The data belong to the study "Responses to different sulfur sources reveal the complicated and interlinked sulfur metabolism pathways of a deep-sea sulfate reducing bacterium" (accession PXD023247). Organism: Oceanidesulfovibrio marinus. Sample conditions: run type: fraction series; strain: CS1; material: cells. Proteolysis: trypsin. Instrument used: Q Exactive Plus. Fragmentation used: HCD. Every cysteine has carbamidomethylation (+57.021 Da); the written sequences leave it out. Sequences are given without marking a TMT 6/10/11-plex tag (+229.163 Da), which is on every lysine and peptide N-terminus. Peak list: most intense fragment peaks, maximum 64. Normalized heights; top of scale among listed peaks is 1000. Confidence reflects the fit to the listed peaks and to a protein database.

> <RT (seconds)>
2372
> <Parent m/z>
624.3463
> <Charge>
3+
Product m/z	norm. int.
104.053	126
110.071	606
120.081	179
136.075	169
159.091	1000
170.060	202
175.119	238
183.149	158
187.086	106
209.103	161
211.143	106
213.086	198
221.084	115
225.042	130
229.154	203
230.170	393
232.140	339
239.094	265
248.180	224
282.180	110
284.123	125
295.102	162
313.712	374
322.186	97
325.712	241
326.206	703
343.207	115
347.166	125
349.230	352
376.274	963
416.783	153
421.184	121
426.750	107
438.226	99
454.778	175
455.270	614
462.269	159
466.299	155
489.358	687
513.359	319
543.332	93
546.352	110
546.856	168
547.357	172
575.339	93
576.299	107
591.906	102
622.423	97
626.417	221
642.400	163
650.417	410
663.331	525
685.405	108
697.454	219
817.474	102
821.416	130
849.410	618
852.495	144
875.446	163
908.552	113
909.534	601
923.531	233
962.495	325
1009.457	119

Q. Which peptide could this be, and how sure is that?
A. TMNSWIPN(deam)AHIK, 98%

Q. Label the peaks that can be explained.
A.
  376.274 y1 +K
  489.358 y2 +I
  626.417 y3 +H
  313.712 y3 2+
  697.454 y4 +A
  349.230 y4 2+
  909.534 y6 +PN(deam)
  455.270 y6 2+
  576.299 b3 +TMN
  663.331 b4 +S
  849.410 b5 +W
  962.495 b6 +I
  821.416 a5
  183.149 int(IP-CO)
  209.103 int(AH)
  211.143 int(IP)
  213.086 int(PN(deam))
  284.123 int(PN(deam)A)
  322.186 int(AHI)
  421.184 int(PN(deam)AH)
  104.053 imm. M
  110.071 imm. H
  159.091 imm. W
  230.170 intact tag

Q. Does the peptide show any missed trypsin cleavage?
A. No missed sites.